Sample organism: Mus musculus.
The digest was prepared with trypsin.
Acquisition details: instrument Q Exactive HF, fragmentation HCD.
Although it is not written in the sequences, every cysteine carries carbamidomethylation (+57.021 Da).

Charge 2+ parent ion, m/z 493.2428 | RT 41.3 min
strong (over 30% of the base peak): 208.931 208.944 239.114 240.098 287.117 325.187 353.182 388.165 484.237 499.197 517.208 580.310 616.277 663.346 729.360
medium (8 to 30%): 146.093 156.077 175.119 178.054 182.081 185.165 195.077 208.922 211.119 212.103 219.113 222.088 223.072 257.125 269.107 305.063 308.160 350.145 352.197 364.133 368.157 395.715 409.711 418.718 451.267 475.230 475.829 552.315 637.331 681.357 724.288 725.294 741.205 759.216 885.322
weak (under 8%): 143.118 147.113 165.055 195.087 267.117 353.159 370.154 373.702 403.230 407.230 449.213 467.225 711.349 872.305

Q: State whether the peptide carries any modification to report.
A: The answer is no.

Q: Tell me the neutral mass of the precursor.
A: 984.471 Da = 2 × (m/z − 1.00728).

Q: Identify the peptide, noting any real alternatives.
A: {"QQLVETHM": "99%"}

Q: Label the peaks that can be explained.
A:
239.114,b(2)-18
240.098,b(2)-17
257.125,b(2)
269.107,y(2)-18
287.117,y(2)
350.145,int. ETH-18
352.197,b(3)-18
353.182,b(3)-17
368.157,int. ETH
370.154,y(3)-18
388.165,y(3)
409.711,b(7)-18^2
418.718,b(7)^2
451.267,b(4)-18
467.225,int. VETH
484.237,precursor-18^2
499.197,y(4)-18
517.208,y(4)
580.310,b(5)-18
616.277,y(5)
681.357,b(6)-18
711.349,y(6)-18
729.360,y(6)

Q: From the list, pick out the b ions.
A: b2 and b7.

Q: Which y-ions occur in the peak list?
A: y2, y3, y4, y5 and y6.